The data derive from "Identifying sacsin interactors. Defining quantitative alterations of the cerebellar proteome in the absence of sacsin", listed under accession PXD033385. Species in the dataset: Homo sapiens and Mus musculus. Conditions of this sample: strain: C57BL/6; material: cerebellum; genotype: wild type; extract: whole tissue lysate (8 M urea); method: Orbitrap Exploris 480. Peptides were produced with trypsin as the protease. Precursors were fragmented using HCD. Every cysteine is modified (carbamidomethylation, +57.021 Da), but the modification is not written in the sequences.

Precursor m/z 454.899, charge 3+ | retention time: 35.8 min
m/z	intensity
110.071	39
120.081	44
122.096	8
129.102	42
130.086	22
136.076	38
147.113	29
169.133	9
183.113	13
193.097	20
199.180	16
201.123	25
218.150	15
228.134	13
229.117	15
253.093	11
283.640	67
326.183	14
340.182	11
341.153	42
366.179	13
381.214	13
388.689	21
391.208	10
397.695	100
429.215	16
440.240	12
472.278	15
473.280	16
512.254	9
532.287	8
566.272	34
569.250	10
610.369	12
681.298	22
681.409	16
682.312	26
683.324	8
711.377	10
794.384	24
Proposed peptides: {"LDHKFD[Dehydrated]LMYAK": "80%", "LD[Dehydrated]HKFDLMYAK": "5%"}
Labelled peaks, assuming the first:
ion	m/z
imm. H	110.071
imm. F	120.081
y1-H2O	129.102
y1-NH3	130.086
imm. Y	136.076
y1	147.113
a2	201.123
y2	218.150
b2	229.117
b3	366.179
y3	381.214
y4	512.254